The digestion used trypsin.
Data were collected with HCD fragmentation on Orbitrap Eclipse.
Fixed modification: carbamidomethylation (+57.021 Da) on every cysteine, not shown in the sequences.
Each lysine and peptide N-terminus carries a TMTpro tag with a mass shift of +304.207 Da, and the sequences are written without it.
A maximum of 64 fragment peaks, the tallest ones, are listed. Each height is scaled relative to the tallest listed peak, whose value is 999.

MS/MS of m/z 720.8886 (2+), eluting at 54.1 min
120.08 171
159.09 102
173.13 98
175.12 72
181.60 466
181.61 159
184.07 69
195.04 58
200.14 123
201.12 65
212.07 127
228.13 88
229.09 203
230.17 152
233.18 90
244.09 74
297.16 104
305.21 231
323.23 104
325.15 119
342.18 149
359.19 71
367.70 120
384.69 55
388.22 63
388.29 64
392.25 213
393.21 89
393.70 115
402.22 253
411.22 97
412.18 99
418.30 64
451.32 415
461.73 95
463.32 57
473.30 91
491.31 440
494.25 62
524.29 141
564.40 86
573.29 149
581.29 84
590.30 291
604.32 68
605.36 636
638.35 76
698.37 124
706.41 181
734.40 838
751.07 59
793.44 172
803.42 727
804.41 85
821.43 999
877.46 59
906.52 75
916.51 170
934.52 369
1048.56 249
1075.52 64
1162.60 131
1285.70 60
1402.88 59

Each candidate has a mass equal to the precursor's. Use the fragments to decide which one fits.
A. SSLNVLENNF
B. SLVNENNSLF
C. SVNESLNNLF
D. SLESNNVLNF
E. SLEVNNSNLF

SVNESLNNLF, option C. In terms of matched b and y ions, the counts are 2 for A, 2 for B, 9 for C, 3 for D and 4 for E.

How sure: 0.99
Fragment ions:
ion	m/z
b(5)	821.43
b(4)	734.40
b(5)-H2O	803.42
b(3)	605.36
b(2)	491.31
b(6)	934.52
b(7)	1048.56
whole tag	305.21
b(1)	392.25
internal NN	229.09
a(4)	706.41
a(5)	793.44
imm F	120.08
b(6)-H2O	916.51
internal LNN	342.18
b(8)	1162.60
internal LN-CO	200.14
internal SL-CO	173.13
b(2)-H2O	473.30
y(3)	393.21
internal LN	228.13
b(5)-NH3	804.41
a(6)	906.52
internal NE	244.09
internal SL	201.12
a(2)	463.32